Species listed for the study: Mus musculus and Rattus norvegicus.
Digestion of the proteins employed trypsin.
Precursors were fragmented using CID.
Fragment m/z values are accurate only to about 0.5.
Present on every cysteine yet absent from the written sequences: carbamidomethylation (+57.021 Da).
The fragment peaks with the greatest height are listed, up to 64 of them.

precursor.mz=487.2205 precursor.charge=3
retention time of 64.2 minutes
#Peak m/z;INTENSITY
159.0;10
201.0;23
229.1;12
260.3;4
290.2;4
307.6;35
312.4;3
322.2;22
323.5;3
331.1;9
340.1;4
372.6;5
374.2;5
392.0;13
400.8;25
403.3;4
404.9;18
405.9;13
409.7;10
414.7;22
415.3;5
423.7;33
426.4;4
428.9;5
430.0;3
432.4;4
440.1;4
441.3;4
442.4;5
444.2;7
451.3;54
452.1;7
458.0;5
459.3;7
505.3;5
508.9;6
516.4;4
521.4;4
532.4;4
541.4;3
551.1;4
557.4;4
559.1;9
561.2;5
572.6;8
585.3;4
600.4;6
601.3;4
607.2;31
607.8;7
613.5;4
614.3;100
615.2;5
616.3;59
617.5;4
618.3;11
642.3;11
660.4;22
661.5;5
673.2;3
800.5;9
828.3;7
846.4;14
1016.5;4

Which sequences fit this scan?
DLSQDTWYEFR (99%)

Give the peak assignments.
322.2  y2
451.3  y3
614.3  y4
307.6  y4++
800.5  y5
400.8  y5++
1016.5  y7
508.9  y7++
572.6  y8++
616.3  y9++
229.1  b2
444.2  b4
559.1  b5
660.4  b6
331.1  b6++
846.4  b7
423.7  b7++
505.3  b8++
642.3  b6-H2O
414.7  b7-H2O++
201.0  a2
159.0  Imm-W
452.1  y3 isotope
615.2  y4 isotope
661.5  b6 isotope

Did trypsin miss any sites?
No site was missed.

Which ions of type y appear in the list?
y2, y3, y4, y5, y7, y8 and y9.